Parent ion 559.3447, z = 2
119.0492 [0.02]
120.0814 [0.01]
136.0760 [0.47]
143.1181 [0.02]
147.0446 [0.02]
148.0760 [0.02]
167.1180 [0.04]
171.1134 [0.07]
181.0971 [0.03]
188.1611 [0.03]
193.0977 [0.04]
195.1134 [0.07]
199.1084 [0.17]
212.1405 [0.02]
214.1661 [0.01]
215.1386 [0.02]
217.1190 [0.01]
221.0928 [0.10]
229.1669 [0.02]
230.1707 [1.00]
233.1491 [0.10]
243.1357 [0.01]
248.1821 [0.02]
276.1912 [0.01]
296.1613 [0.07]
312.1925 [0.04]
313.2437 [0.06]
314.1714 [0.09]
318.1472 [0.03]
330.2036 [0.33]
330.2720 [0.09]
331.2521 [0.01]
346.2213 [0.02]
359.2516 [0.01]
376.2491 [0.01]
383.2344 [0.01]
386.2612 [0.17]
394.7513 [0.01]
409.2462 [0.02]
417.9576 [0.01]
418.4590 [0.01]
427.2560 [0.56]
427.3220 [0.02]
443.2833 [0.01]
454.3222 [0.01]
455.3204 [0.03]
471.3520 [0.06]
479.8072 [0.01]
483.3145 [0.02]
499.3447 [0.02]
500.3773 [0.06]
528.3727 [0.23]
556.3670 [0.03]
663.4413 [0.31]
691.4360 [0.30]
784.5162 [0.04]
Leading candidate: YGLK[+229.1629]PPTL [95%]
Modifications: a TMT 6/10/11-plex tag on K4; Monoisotopic mass: 1116.6746 Da; Precursor error: +0.2 ppm; Intensity explained: 83%; Backbone bonds with an ion: 5 of 7; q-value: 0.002; Precursor neutral mass: 1116.675 Da; Stretches of unproven order: Y1-G2, T7-L8
Fragment ions: 233.1491 is y2 +TL, 330.2036 is y3 +P, 427.2560 is y4 +P, 784.5162 is y5 +K[+229.1629], 221.0928 is b2 +YG, 691.4360 is b4 +LK[+229.1629], 346.2213 is b4^2+, 394.7513 is b5^2+ +P, 215.1386 is y2-18, 312.1925 is y3-18, 409.2462 is y4-18, 193.0977 is a2, 663.4413 is a4, 143.1181 is internal GL-28, 167.1180 is internal PP-28, 171.1134 is internal GL, 181.0971 is internal PT-18, 195.1134 is internal PP, 199.1084 is internal PT, 296.1613 is internal PPT, 427.3220 is internal K[+229.1629]P-28, 455.3204 is internal K[+229.1629]P, 471.3520 is internal LK[+229.1629], 528.3727 is internal GLK[+229.1629], 136.0760 is imm(Y), 230.1707 is tag ion

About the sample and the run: The sample comes from Mus musculus. Recorded for this sample: material: brain myelin; mixed conditions: wild type and FA2H knockout at 6, 13 and 17 months. Proteins were cut into peptides with trypsin. The instrument was LTQ Orbitrap Velos. Peaks come from MaxQuant's processed lists, in which most multiply charged fragments are given as 1+.